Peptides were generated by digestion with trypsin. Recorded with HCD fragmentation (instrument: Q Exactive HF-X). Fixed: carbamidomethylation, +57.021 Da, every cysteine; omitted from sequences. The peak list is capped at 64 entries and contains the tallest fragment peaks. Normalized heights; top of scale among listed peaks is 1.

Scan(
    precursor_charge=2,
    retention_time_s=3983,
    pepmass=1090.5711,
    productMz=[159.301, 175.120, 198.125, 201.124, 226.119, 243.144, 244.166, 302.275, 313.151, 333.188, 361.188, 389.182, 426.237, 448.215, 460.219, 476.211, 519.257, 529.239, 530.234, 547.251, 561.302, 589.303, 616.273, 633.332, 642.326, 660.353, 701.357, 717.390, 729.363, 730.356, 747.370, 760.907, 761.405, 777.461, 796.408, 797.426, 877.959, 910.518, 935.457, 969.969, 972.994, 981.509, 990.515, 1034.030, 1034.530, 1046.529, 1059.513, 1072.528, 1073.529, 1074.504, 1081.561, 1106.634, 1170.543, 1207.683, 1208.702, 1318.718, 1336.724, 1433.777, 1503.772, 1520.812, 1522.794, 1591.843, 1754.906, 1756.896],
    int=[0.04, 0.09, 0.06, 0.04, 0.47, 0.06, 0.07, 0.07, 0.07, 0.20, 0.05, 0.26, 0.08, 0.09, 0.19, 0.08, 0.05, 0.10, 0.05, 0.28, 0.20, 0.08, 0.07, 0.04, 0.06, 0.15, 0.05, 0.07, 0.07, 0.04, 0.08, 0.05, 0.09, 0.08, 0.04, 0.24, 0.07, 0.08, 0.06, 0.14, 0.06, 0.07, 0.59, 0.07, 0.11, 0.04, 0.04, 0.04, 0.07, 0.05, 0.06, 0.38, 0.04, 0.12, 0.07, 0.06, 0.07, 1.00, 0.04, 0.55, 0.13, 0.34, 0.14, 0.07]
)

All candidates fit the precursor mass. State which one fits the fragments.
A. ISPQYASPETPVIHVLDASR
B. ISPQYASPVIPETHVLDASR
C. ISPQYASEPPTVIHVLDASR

ISPQYASPETPVIHVLDASR, choice A.

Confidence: 0.99
Assignments: y1 at 175.120, int. PQ-CO at 198.125, b2 at 201.124, int. PQ at 226.119, int. SPQ at 313.151, y3 at 333.188, int. PQY at 389.182, b4 at 426.237, y4 at 448.215, int. PQYA at 460.219, int. PQYAS at 547.251, y5 at 561.302, b5 at 589.303, b6-H2O at 642.326, y12-NH3++ at 660.353, y13++ at 717.390, b7-H2O at 729.363, b7 at 747.370, y14++ at 760.907, y14++ isotope at 761.405, y7 at 797.426, y16++ at 877.959, y8 at 910.518, y18-H2O++ at 981.509, y18++ at 990.515, y19++ at 1034.030, y19++ isotope at 1034.530, b10 at 1074.504, precursor-H2O++ at 1081.561, y10 at 1106.634, y11 at 1207.683, y12-H2O at 1318.718, y12 at 1336.724, y13 at 1433.777, y14 at 1520.812, y15 at 1591.843, y16 at 1754.906